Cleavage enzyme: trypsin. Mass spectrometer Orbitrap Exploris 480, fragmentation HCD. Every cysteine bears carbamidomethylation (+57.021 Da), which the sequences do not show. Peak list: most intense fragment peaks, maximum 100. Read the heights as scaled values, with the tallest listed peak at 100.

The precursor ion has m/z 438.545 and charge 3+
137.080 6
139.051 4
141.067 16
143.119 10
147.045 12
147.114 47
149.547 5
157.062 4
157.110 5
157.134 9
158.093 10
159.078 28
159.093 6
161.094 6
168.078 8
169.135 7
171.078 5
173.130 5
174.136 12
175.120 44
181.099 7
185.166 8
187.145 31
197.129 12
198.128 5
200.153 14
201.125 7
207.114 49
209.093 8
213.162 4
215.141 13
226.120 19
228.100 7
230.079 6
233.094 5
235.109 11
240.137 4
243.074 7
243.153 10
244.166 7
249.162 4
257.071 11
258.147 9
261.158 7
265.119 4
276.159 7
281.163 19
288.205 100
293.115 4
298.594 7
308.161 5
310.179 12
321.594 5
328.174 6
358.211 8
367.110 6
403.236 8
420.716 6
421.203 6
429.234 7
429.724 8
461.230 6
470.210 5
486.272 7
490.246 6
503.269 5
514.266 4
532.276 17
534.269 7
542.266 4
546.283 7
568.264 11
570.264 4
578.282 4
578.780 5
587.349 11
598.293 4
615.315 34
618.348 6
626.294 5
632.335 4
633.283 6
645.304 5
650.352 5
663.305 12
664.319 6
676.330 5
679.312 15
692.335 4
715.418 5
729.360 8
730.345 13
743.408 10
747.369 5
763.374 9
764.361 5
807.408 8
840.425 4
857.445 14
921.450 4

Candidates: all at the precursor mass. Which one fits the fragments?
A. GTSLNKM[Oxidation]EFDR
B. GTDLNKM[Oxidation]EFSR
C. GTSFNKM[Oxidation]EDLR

Candidate C.

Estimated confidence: 0.99
Identified fragments: 141.067 is b2-18, 157.110 is y1-18, 158.093 is y1-17, 159.078 is b2, 175.120 is y1, 228.100 is b3-18, 288.205 is y2, 403.236 is y3, 429.234 is y7-64^2+, 461.230 is y7^2+, 514.266 is y4-18, 532.276 is y4, 546.283 is y9-64^2+, 570.264 is b10^2+, 578.282 is y9^2+, 578.780 is y9^2+ iso1, 615.315 is y5-64, 679.312 is y5, 743.408 is y6-64, 807.408 is y6, 921.450 is y7